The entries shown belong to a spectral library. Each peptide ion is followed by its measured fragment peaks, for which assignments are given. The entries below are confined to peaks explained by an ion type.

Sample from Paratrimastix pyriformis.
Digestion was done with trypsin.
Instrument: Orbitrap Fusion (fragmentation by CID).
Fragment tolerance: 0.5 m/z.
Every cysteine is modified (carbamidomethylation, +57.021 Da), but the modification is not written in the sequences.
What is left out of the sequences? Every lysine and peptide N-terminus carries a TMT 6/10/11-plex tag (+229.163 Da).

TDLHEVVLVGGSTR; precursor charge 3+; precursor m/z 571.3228
348.75=75 "b(4)++"
413.25=338 "b(5)++"
420.26=107 "y(4)"
421.24=11 "y(4) isotope"
446.27=215 "b(2)"
447.19=22 "b(2) isotope"
462.86=585 "b(6)++"
477.22=378 "y(5)"
478.21=50 "y(5) isotope"
512.40=1000 "b(7)++"
559.45=124 "b(3)"
576.28=41 "y(6)"
577.34=18 "y(6) isotope"
618.45=194 "b(9)++"
624.94=24 "y(12)-H2O++"
633.91=255 "y(12)++"
646.92=147 "b(10)++"
689.35=216 "y(7)"
690.44=39 "y(7) isotope"
696.51=40 "b(4)"
788.45=162 "y(8)"
789.59=27 "y(8) isotope"
887.62=67 "y(9)"
1016.85=46 "y(10)"
P(correct): 99%